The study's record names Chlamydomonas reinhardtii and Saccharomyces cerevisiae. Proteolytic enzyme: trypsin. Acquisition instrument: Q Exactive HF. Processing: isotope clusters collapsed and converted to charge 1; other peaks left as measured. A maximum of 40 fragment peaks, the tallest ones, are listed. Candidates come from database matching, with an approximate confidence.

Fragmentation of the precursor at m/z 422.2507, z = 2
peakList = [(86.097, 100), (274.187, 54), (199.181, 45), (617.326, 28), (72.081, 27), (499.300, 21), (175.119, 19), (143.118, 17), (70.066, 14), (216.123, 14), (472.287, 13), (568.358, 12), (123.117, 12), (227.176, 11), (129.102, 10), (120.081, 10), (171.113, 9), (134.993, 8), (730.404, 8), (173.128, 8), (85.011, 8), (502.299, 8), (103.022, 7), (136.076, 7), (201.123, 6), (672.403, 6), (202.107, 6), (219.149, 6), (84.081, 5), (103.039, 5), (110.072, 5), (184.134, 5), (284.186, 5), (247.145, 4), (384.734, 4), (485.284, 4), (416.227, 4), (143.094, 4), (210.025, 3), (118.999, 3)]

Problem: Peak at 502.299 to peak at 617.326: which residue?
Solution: Observed 115.027, residue mass 115.027, matched to aspartate (D).

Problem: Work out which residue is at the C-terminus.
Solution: Arginine, symbol R.

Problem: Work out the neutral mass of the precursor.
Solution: 842.487 Da, obtained as 2 × (m/z − 1.00728).

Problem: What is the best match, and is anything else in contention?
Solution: ILDIDVR [0.98]

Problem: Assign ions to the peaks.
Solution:
  72.081 imm(V)
  86.097 imm(L/I)
  175.119 y(1)
  199.181 a(2)
  227.176 b(2)
  274.187 y(2)
  502.299 y(4)
  617.326 y(5)
  730.404 y(6)

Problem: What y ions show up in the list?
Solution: y1, y2, y4, y5 and y6.